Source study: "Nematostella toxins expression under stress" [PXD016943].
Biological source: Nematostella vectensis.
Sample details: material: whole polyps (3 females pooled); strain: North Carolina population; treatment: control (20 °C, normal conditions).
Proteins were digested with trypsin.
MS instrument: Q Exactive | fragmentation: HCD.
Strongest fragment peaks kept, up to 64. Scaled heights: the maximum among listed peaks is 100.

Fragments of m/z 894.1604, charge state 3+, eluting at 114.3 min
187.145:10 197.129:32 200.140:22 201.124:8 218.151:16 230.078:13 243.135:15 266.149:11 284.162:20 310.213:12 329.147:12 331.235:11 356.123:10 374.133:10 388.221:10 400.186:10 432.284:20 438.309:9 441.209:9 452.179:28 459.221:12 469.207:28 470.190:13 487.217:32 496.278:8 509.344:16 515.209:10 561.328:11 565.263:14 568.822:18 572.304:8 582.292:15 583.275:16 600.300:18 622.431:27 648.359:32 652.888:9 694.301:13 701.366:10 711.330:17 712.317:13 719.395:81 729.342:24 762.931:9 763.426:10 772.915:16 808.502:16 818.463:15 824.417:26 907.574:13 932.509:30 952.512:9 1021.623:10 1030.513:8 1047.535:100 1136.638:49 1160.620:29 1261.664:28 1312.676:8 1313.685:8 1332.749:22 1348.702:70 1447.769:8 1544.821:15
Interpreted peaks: 218.151 (y(2) +AK); 331.235 (y(3) +L); 432.284 (y(4) +T); 561.328 (y(5) +E); 648.359 (y(6) +S); 719.395 (y(7) +A); 818.463 (y(8) +V); 932.509 (y(9) +N); 1047.535 (y(10) +D); 1160.620 (y(11) +I); 1261.664 (y(12) +T); 1348.702 (y(13) +S); 1447.769 (y(14) +V); 1544.821 (y(15) +P); 772.915 (y(15)^2+); 509.344 (b(5)); 622.431 (b(6) +I); 808.502 (b(8) +GE); 1136.638 (b(11) +VND); 568.822 (b(11)^2+); 1332.749 (b(13) +PV); 200.140 (y(2)-18); 201.124 (y(2)-17); 1030.513 (y(10)-17); 572.304 (y(11)-17^2+); 197.129 (b(4)-17^2+); 230.078 (int ND); 266.149 (int PVS-18); 284.162 (int PVS); 310.213 (int PVI); 329.147 (int VND); 400.186 (int GEVN); 438.309 (int KPVI); 496.278 (int PVIGE)
First choice: LAKPVIGEVNDPVSTIDNVASETLAK - 99%
Monoisotopic mass: 2679.4331 Da
Precursor error: +9.8 ppm
Share of listed intensity explained: 65%
Species: Nematostella vectensis
Specificity: one end was not made by the enzyme
Order not shown by the fragments: L1-V5, G7-E8, V9-D11, A25-K26